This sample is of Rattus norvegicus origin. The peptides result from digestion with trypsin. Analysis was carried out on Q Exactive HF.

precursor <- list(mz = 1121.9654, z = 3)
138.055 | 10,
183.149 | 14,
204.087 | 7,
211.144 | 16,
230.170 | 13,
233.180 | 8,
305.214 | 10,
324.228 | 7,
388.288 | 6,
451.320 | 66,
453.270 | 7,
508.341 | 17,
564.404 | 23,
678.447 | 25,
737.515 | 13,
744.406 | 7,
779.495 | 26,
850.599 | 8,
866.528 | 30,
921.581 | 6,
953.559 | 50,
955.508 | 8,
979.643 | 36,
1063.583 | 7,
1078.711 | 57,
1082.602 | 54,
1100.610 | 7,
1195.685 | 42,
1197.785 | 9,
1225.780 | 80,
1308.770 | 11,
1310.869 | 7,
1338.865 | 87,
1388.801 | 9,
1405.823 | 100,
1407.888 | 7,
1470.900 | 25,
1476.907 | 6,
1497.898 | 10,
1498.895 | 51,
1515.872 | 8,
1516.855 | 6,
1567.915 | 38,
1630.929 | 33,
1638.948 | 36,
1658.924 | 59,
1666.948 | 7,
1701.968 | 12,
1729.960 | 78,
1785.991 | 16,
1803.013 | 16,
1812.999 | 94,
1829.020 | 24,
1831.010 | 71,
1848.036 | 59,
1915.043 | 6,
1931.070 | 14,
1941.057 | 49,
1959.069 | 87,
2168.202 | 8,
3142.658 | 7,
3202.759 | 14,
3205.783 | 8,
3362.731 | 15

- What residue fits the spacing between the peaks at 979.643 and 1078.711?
  Gap 99.068: valine (V), residue mass 99.068.

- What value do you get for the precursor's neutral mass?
  Neutral mass: 3362.874 Da; formula: (m/z − 1.00728) × 3.

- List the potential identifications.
  [TMTpro]-K[TMTpro]LEVFLC[Carbamidomethyl]C[Carbamidomethyl]ATQPIIESSTNIK[TMTpro]
How sure: confident

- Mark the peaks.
  y1 +K[TMTpro] 451.320, y2 +I 564.404, y3 +N 678.447, y4 +T 779.495, y5 +S 866.528, y6 +S 953.559, y7 +E 1082.602, y8 +I 1195.685, y9 +I 1308.770, y10 +P 1405.823, b1 +[TMTpro]-K[TMTpro] 737.515, b2 +L 850.599, b3 +E 979.643, b4 +V 1078.711, b5 +F 1225.780, b6 +L 1338.865, b7 +C[Carbamidomethyl] 1498.895, b8 +C[Carbamidomethyl] 1658.924, b9 +A 1729.960, b10 +T 1831.010, b11 +Q 1959.069, y10-NH3 1388.801, y11-H2O 1515.872, y11-NH3 1516.855, b10-H2O 1812.999, b11-H2O 1941.057, a5 1197.785, a6 1310.869, a7 1470.900, a8 1630.929, a9 1701.968, a10 1803.013, a11 1931.070, internal PI-CO 183.149, internal PI 211.144, internal PII 324.228, internal PIIE 453.270, tag ion 305.214